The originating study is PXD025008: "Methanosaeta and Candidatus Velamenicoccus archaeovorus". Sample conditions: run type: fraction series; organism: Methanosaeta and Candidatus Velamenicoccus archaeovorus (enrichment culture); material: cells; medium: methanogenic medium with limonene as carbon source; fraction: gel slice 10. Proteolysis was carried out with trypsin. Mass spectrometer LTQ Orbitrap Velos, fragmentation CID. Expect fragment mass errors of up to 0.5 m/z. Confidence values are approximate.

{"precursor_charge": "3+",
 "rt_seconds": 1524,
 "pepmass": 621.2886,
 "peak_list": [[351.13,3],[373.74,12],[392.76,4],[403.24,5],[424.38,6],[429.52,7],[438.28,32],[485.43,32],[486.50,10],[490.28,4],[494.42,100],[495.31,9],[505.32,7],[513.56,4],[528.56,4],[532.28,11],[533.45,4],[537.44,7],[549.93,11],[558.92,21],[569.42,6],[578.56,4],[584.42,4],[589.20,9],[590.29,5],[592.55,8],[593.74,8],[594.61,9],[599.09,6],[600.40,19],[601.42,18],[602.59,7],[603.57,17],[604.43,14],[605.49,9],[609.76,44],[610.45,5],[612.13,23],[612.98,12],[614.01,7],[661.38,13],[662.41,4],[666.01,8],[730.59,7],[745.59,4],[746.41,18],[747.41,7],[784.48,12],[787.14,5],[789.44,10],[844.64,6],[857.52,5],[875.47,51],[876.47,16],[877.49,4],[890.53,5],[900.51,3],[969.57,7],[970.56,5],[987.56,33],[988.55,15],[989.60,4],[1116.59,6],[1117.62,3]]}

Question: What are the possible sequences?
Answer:
1) M[Oxidation]KNDIQEPTQEEIDR: 0.99

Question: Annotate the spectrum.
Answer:
373.74	b6++
403.24	y3
438.28	b7++
485.43	y8-H2O++
494.42	y8++
505.32	b4
532.28	y4
533.45	y4 isotope
537.44	b9++
549.93	y9-H2O++
558.92	y9++
600.40	b5-H2O
661.38	y5
662.41	y5 isotope
666.01	b11++
746.41	b6
747.41	b6 isotope
789.44	y6
875.47	b7
876.47	b7 isotope
890.53	y7
969.57	y8-H2O
970.56	y8-H2O isotope
987.56	y8
988.55	y8 isotope
1116.59	y9
1117.62	y9 isotope

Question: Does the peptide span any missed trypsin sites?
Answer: 1, namely after K2.

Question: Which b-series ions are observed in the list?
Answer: b4, b6, b7, b9 and b11.

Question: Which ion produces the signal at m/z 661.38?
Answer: At m/z 661.38 the ion is y5, which denotes the last 5 residues (EEIDR), charge 1+.

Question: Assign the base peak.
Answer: m/z 494.42 is identified as y8++, representing the last 8 residues (PTQEEIDR), charge 2+.